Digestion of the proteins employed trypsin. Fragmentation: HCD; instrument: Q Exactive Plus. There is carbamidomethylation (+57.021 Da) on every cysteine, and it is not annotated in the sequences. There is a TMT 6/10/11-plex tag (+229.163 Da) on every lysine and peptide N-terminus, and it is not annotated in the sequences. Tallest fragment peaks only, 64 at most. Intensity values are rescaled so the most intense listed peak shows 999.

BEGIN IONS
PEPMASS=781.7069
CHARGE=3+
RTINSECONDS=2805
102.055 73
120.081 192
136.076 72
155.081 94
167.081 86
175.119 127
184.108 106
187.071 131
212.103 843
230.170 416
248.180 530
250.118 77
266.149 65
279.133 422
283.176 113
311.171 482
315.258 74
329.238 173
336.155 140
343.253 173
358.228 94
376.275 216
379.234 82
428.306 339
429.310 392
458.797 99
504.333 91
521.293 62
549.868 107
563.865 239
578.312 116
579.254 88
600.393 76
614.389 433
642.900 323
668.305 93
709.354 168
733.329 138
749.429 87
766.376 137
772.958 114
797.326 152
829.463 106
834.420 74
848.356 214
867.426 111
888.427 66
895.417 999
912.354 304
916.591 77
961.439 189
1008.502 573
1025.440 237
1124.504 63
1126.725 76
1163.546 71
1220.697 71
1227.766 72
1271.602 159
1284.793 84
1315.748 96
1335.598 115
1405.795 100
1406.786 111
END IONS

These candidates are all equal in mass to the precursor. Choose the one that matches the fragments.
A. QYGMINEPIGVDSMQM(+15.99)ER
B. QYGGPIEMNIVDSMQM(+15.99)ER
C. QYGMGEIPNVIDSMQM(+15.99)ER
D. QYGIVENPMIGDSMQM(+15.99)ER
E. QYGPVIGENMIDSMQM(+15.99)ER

C: QYGMGEIPNVIDSMQM(+15.99)ER. b and y ions matched: 8 for A, 8 for B, 15 for C, 7 for D and 8 for E.

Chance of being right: 90%
Runners-up: QYGMGEIPNVIDSM(+15.99)QMER, probability 5%
Ion assignments (top candidate): 102.055 immonium E, 136.076 immonium Y, 175.119 y1, 230.170 intact tag, 311.171 int. PNV, 358.228 b1, 521.293 b2, 578.312 b3, 579.254 y4, 668.305 y11++, 709.354 b4, 733.329 y6-CH4SO, 766.376 b5, 797.326 y6, 848.356 y7-CH4SO, 867.426 a6, 895.417 b6, 912.354 y7, 961.439 y8-CH4SO, 1008.502 b7, 1025.440 y8, 1124.504 y9, 1271.602 y11-CH4SO, 1335.598 y11